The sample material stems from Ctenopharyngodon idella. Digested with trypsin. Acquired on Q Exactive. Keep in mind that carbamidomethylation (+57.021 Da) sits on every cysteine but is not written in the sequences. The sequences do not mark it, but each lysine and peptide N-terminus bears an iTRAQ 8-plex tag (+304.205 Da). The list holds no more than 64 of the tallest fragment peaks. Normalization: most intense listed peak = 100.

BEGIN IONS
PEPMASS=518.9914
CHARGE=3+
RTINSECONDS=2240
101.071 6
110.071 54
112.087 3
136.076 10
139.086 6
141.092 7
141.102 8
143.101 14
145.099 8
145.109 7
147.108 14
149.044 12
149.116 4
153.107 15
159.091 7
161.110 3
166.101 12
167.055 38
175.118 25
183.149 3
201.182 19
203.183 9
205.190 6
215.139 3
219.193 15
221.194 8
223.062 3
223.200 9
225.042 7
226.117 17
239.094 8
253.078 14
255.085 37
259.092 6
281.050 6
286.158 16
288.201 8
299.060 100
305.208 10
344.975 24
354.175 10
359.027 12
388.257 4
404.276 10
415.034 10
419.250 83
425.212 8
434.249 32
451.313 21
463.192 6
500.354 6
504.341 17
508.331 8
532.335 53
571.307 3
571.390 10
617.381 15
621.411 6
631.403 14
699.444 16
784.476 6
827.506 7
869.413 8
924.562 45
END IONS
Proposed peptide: NLVPQQALVVR[Methyl] (doubtful)
Observed mass: 1553.952 Da
What each peak is: 101.071 (imm Q) | 288.201 (y(2)) | 305.208 (intact tag) | 354.175 (int(PQQ)) | 419.250 (b(1)) | 425.212 (int(PQQA)) | 500.354 (y(4)) | 504.341 (a(2)) | 532.335 (b(2)) | 571.390 (y(5)) | 631.403 (b(3)) | 699.444 (y(6)) | 827.506 (y(7)) | 924.562 (y(8))